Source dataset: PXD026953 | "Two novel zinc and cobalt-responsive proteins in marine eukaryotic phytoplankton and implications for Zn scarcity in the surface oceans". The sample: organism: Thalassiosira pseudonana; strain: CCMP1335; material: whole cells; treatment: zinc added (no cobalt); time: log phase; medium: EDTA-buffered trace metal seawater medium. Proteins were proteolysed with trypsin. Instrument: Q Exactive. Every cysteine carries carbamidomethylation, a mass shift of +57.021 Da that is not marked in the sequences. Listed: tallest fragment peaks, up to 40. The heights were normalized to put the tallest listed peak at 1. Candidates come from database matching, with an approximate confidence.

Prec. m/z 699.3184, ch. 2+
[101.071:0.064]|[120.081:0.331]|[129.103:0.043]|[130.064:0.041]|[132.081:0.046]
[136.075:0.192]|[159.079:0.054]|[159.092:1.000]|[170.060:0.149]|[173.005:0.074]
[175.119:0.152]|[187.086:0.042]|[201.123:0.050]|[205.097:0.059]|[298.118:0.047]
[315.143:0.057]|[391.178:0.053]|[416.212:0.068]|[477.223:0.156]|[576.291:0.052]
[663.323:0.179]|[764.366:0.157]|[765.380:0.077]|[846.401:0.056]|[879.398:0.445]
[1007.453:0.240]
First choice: FGWQDTSVCAAR (99%)
Formula: C60H88N18O19S | Share of listed intensity explained: 77% | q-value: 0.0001 | Order taken from the database: F1-G2, C9-A11
Peak assignments:
- 101.071: Q immonium
- 120.081: F immonium
- 159.092: W immonium
- 175.119: y1
- 187.086: b2-H2O
- 205.097: b2
- 315.143: int WQ
- 391.178: b3
- 477.223: y4
- 576.291: y5
- 663.323: y6
- 764.366: y7
- 879.398: y8
- 1007.453: y9